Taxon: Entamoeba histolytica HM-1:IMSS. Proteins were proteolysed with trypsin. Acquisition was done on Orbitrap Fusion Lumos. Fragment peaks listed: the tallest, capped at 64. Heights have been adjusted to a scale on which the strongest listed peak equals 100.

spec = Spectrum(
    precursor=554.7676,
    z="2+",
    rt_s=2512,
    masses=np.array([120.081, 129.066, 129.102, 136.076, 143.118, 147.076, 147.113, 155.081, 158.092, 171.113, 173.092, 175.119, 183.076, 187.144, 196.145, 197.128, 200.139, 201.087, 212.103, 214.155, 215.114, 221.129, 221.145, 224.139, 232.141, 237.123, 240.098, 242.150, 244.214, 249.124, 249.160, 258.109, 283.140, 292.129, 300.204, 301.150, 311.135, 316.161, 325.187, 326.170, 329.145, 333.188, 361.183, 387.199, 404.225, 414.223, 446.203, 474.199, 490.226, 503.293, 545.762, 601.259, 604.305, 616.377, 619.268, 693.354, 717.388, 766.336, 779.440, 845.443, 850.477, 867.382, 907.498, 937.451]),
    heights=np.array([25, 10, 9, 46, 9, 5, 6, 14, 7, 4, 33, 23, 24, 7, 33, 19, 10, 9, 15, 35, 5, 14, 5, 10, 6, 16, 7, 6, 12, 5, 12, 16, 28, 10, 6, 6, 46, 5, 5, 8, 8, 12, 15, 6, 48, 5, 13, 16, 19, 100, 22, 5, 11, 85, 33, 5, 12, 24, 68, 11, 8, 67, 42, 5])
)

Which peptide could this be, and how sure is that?
QITFEEGER (confidence 98%)

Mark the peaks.
175.119 y1; 361.183 y3; 490.226 y4; 619.268 y5; 766.336 y6; 867.382 y7; 242.150 b2; 158.092 y1-NH3; 601.259 y5-H2O; 224.139 b2-H2O; 325.187 b3-H2O; 326.170 b3-NH3; 214.155 a2; 545.762 p-H2O++; 120.081 immonium F
Probable second peptide in the scan: EAGAYIVATGR (2+), giving 201.087 b2; 232.141 y2; 258.109 b3; 329.145 b4; 333.188 y3; 404.225 y4; 503.293 y5; 616.377 y6; 779.440 y7; 850.477 y8; 907.498 y9